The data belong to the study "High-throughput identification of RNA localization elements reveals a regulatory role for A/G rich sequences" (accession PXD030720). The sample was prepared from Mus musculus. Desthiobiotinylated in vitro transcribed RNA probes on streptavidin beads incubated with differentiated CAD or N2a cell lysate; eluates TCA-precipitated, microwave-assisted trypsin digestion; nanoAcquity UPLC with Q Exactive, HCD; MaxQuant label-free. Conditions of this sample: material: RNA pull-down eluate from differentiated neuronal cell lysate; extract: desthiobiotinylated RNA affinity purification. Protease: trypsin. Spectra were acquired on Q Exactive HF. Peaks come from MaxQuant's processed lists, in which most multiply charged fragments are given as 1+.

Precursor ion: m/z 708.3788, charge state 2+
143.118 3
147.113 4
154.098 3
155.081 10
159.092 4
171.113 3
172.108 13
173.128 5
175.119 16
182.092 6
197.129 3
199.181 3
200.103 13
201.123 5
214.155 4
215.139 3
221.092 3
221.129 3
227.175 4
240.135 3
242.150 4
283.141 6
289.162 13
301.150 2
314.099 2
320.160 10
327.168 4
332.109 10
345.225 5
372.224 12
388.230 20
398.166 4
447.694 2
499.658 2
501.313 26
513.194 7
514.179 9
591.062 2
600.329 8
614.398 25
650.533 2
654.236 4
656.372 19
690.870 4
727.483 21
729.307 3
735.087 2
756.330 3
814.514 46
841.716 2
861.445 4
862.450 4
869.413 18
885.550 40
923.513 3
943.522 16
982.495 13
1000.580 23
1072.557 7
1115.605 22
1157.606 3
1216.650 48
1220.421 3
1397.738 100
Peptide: QATDDASLLIVNR (firm)
Monoisotopic mass: 1414.7416 Da
Intensity explained: 56%
Cleavages seen: 11 of 12
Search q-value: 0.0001
Taxon: Mus musculus
Measured neutral mass: 1414.743 Da
Order not shown by the fragments: Q1-A2
Fragment annotation: a2 (172.108), internal SL-CO (173.128), y1 (175.119), b2-H2O (182.092), internal LL-CO (199.181), b2 (200.103), internal SL (201.123), internal LL (227.175), b3-H2O (283.141), y2 (289.162), b3 (301.150), internal TDD-H2O (314.099), internal TDD (332.109), y3 (388.230), b4-H2O (398.166), y4 (501.313), b5-H2O (513.194), b5-NH3 (514.179), y5 (614.398), y6 (727.483), y7 (814.514), y8 (885.550), y9 (1000.580), y10 (1115.605), y11 (1216.650)